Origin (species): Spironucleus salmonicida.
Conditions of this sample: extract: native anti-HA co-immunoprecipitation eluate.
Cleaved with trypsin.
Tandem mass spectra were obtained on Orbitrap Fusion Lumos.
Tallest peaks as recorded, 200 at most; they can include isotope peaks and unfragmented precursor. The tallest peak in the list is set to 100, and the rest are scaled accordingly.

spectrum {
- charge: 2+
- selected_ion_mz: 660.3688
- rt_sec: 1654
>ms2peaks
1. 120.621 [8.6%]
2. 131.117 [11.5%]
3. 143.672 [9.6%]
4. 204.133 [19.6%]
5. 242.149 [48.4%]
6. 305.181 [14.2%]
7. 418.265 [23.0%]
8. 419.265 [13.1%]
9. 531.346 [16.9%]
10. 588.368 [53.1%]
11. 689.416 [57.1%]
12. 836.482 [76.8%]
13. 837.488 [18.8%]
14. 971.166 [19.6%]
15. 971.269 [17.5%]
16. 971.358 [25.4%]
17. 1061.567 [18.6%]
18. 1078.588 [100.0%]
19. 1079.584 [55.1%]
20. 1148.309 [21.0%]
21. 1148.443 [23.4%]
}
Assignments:
- y(2)+ +GK, 204.13
- y(3)+ +T, 305.18
- y(4)+ +L, 418.27
- y(5)+ +I, 531.35
- y(6)+ +G, 588.37
- y(7)+ +T, 689.42
- y(8)+ +F, 836.48
- y(10)+ +NQ, 1078.59
- b(2)+ +IQ, 242.15
- y(10)-NH3+, 1061.57
- y(4)+ isotope, 419.27
- y(8)+ isotope, 837.49
- y(10)+ isotope, 1079.58
Assignment: IQNQFTGILTGK, almost certain
Calculated mass: 1318.7245 Da; Precursor mass error: -1.1 ppm; Intensity explained: 79%; Backbone bonds with an ion: 8 of 11; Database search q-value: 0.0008; Observed mass: 1318.723 Da